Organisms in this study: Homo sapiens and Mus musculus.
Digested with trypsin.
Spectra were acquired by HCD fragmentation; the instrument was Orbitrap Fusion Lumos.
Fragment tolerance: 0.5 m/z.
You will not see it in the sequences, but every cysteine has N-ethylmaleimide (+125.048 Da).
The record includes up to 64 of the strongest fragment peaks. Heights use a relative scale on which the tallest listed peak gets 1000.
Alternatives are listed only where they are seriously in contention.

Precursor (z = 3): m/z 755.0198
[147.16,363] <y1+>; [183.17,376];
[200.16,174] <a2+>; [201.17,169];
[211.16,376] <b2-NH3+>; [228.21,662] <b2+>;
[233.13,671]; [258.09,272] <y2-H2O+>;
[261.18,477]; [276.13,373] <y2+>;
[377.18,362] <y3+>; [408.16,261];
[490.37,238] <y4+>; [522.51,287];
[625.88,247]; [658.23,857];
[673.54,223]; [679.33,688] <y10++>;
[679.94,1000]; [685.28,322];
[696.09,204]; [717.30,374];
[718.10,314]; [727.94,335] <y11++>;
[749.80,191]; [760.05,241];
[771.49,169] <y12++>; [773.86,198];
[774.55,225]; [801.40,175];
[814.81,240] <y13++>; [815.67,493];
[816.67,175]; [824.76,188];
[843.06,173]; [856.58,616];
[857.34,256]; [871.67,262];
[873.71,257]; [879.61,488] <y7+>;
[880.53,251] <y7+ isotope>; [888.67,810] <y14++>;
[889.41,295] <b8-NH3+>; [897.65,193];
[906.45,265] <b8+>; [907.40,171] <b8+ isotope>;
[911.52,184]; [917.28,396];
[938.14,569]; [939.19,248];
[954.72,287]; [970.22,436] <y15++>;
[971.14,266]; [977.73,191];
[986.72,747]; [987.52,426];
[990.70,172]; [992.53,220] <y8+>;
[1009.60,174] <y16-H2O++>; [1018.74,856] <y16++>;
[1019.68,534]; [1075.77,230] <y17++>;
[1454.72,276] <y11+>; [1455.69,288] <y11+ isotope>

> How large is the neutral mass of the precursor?
Take the m/z, subtract 1.00728, multiply what remains by 3, and you get 2262.038 Da.

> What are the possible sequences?
INPYM(ox)SSPCHIEM(ox)ILTEK - confident

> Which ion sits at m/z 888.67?
The identity of the m/z 888.67 peak is y14++: the last 14 residues (MSSPCHIEMILTEK), charge 2+.

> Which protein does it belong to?
Large ribosomal subunit protein uL22 (RPL17, P18621, Homo sapiens), residues 136 to 153 (shared; other genes: 2).

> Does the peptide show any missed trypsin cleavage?
Count: 0.

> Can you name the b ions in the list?
b2 and b8.